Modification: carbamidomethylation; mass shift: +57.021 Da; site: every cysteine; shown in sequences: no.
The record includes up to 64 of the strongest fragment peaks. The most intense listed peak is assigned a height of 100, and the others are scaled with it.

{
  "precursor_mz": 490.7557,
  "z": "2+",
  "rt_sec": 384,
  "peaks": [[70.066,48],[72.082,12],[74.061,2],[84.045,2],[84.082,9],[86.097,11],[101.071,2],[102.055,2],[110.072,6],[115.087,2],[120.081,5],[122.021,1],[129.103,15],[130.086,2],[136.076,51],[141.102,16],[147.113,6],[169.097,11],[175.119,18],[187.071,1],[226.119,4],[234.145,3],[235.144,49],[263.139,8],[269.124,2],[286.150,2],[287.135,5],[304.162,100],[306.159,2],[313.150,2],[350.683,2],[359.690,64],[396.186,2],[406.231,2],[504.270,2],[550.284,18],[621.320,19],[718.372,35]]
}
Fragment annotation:
m/z 147.113: y1 +K
m/z 234.145: y2 +S
m/z 406.231: y4 +TA
m/z 550.284: y6 +GS
m/z 621.320: y7 +A
m/z 718.372: y8 +P
m/z 359.690: y8++
m/z 263.139: b2 +YV
m/z 129.103: y1-H2O
m/z 130.086: y1-NH3
m/z 350.683: y8-H2O++
m/z 235.144: a2
m/z 141.102: int. PA-CO
m/z 169.097: int. PA
m/z 226.119: int. PAG
m/z 313.150: int. PAGS
m/z 70.066: immonium P
m/z 72.082: immonium V
m/z 74.061: immonium T
m/z 84.082: immonium K-NH3
m/z 136.076: immonium Y
Candidate sequences: {"YVPAGSTASK": 0.99}
Mods: none; Molecular formula: C43H69N11O15; Calculated mass: 979.4975 Da; Precursor error: -0.6 ppm; Matched intensity: 70%; Bond coverage: 6 of 9; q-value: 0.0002; Species: Myxococcus xanthus; Order taken from the database: Y1-V2, G5-S6, T7-A8

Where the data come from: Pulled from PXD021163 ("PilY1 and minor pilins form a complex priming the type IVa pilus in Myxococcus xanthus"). The sample originates from Myxococcus xanthus DK 1622. The protease here was trypsin. Data acquired on Q Exactive.